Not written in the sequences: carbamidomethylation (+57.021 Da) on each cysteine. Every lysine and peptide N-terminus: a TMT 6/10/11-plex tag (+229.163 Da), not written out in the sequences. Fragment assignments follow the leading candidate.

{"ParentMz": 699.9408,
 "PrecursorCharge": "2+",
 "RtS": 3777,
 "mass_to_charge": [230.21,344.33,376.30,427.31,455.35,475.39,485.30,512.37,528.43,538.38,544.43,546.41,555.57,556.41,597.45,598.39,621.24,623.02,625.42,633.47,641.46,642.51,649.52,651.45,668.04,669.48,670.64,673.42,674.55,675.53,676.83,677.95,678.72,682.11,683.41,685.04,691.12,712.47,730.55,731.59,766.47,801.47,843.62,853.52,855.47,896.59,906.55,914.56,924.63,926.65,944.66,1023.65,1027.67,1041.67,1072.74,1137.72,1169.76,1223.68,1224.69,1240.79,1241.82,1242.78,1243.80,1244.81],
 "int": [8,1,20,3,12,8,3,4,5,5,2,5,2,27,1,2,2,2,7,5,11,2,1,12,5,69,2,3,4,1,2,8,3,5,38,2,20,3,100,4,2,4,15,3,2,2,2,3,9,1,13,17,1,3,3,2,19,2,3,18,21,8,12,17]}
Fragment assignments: 376.30 y1 +K, 475.39 y2 +V, 546.41 y3 +A, 633.47 y4 +S, 730.55 y5 +P, 843.62 y6 +L, 944.66 y7 +T, 1072.74 y8 +Q, 455.35 b2 +PQ, 556.41 b3 +T, 669.48 b4 +L, 853.52 b6 +PS, 924.63 b7 +A, 1023.65 b8 +V, 712.47 y5-H2O, 926.65 y7-H2O, 538.38 b3-H2O, 651.45 b4-H2O, 906.55 b7-H2O, 427.31 a2, 641.46 a4, 691.12 parent-H2O++, 670.64 b4 iso1, 731.59 y5 iso1
Peptide: PQTLPSAVK
Match probability: 0.99
Modified residues: only the fixed ones | Molecular formula: C58[13C]8H113N13[15N]2O17 | Calculated mass: 1397.8648 Da | Precursor error: +1.6 ppm | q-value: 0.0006 | Protein match: Nuclear inhibitor of protein phosphatase 1 (PPP1R8, Q12972) | Position in protein: 130-138 | Organism: Homo sapiens | Precursor neutral mass: 1397.867 Da | Order taken from the database: none

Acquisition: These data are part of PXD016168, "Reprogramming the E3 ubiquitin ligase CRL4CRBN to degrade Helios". Species of origin: Homo sapiens. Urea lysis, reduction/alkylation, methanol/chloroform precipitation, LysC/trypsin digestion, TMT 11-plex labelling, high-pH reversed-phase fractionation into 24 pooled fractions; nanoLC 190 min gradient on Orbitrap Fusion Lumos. Experimental condition: run type: fraction series; strain: Jurkat; material: cells; health: T-cell acute lymphoblastic leukemia cell line; time: 4 hours; tmt channels: vehicle (DMSO) x3, ALV1 1 µM, ALV2 1 µM; fraction: 8. The digestion used trypsin. The instrument in this experiment was Orbitrap Fusion Lumos; ions were fragmented by CID. Low-resolution MS/MS; allow 0.5 m/z on fragment masses.